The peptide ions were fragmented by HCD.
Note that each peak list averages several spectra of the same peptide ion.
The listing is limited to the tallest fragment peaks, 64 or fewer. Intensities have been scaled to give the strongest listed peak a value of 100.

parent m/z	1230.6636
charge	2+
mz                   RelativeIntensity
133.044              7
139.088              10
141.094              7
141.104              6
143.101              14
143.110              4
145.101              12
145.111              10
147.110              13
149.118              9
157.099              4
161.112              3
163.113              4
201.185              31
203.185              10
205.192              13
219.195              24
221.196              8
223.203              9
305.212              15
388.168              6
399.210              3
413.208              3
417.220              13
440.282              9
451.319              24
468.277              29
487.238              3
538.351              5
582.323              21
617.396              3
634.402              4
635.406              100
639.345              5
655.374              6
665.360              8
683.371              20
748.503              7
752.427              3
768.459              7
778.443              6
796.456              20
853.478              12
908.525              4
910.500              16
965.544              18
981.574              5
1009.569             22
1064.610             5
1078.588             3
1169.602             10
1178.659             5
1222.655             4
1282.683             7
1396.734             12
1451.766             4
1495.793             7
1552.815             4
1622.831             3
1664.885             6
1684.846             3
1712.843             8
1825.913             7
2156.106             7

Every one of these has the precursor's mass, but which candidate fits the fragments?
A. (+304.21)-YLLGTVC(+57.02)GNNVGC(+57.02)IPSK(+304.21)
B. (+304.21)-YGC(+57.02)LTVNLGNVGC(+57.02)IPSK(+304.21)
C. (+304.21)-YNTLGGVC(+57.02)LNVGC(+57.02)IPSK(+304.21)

C
A count of matched b and y ions gives 15 for A, 15 for B and 23 for C.

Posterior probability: 0.99
Labelled peaks: immonium C(cam) = 133.044 | int GV = 157.099 | cleaved tag = 305.212 | int C(+57.02)LN = 388.168 | a_1 = 440.282 | y_1 = 451.319 | b_1 = 468.277 | int VC(+57.02)LN = 487.238 | y_2 = 538.351 | b_2 = 582.323 | y_3-H2O = 617.396 | y_3 = 635.406 | a_3 = 655.374 | b_3-H2O = 665.360 | b_3 = 683.371 | a_4 = 768.459 | b_4-H2O = 778.443 | b_4 = 796.456 | b_5 = 853.478 | y_5 = 908.525 | b_6 = 910.500 | y_6 = 965.544 | a_7 = 981.574 | b_7 = 1009.569 | y_7 = 1064.610 | b_8 = 1169.602 | y_8 = 1178.659 | b_9 = 1282.683 | b_10 = 1396.734 | y_10 = 1451.766 | b_11 = 1495.793 | b_12 = 1552.815 | y_13 = 1664.885 | a_13 = 1684.846 | b_13 = 1712.843 | b_14 = 1825.913